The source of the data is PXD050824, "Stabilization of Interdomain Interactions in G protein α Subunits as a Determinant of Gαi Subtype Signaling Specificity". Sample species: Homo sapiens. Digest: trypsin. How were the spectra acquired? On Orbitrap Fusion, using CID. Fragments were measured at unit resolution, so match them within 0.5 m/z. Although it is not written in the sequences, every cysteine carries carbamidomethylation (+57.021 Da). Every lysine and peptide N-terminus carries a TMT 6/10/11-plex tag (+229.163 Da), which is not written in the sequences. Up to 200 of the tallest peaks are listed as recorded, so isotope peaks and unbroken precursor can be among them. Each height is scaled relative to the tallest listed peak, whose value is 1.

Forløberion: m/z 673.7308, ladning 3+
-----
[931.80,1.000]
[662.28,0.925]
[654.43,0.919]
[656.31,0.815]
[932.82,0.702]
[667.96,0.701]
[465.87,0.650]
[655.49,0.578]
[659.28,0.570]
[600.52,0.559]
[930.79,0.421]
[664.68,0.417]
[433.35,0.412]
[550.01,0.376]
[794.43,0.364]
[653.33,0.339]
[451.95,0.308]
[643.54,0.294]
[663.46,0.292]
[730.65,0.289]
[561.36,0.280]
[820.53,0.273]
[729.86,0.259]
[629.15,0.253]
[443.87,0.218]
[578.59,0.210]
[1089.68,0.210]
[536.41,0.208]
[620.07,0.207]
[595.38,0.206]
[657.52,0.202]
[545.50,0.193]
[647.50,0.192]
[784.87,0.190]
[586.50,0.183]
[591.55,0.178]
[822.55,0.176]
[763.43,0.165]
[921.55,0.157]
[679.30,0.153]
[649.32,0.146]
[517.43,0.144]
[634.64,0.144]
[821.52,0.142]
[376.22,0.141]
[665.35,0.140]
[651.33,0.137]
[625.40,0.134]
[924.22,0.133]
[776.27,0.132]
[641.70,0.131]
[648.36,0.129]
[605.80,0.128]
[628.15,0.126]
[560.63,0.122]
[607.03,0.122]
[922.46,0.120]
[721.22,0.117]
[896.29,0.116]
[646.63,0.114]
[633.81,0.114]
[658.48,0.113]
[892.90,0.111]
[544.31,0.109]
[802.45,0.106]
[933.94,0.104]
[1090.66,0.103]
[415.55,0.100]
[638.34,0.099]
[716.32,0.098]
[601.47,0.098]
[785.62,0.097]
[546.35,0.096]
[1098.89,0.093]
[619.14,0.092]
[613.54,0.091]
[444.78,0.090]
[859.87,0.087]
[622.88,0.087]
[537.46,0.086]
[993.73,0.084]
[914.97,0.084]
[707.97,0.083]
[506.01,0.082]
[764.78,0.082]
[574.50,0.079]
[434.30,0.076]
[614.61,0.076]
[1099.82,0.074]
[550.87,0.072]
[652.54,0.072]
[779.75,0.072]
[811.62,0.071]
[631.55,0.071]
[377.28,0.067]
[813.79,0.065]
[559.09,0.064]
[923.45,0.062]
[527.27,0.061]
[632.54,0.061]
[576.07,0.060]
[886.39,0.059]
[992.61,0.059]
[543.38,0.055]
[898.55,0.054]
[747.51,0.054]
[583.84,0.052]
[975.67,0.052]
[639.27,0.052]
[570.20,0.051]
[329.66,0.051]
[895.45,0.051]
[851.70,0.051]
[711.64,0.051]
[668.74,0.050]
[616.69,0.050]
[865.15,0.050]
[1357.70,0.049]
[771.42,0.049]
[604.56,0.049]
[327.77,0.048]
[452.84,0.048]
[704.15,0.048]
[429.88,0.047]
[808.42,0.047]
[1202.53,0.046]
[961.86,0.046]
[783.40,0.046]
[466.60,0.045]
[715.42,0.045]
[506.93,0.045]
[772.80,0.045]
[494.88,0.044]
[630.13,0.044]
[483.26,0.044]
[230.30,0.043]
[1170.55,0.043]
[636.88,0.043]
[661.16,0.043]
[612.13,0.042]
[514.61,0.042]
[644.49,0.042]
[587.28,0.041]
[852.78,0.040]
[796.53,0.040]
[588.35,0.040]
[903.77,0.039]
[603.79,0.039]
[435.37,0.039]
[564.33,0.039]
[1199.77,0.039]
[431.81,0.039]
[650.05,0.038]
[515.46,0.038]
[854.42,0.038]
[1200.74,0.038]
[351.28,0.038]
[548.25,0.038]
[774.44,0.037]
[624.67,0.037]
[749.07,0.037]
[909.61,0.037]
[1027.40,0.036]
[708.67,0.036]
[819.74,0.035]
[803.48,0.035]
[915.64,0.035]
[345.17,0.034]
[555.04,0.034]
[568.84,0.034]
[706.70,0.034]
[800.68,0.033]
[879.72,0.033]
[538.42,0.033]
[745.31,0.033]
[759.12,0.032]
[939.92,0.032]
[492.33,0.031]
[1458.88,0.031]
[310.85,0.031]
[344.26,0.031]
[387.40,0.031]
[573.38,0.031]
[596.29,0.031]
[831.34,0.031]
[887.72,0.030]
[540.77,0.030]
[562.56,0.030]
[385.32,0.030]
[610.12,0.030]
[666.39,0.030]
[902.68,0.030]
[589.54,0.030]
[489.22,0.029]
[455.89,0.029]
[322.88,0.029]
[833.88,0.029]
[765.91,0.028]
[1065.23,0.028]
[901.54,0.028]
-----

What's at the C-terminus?
It is lysine (K).

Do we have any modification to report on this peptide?
The answer is no.

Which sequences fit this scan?
1. AKGNTPATGTTQGK: 99%

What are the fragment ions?
y4 at 662.28, parent-H2O³⁺ at 667.96, b5²⁺ at 465.87, b8²⁺ at 600.52, y2 at 433.35, b7²⁺ at 550.01, b12²⁺ at 794.43, y11²⁺ at 653.33, y4 M+1 at 663.46, y3 at 561.36, y6 at 820.53, b9²⁺ at 629.15, y9 at 1089.68, b9-H2O²⁺ at 620.07, y9²⁺ at 545.50, b8-H2O²⁺ at 591.55, b13²⁺ at 822.55, y5 at 763.43, y7 at 921.55, y6 M+1 at 821.52, y1 at 376.22, y9 M+1 at 1090.66, b4²⁺ at 415.55, y2 M+1 at 434.30, y8 at 992.61, b8 at 1199.77, b11 at 1458.88, y3 M+1 at 562.56

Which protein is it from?
Ribosome-binding protein 1 (RRBP1, Q9P2E9), residues 187 to 200.

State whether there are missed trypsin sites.
The sequence shows 1: after K2.

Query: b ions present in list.
b4, b5, b7, b8, b9, b11, b12 and b13.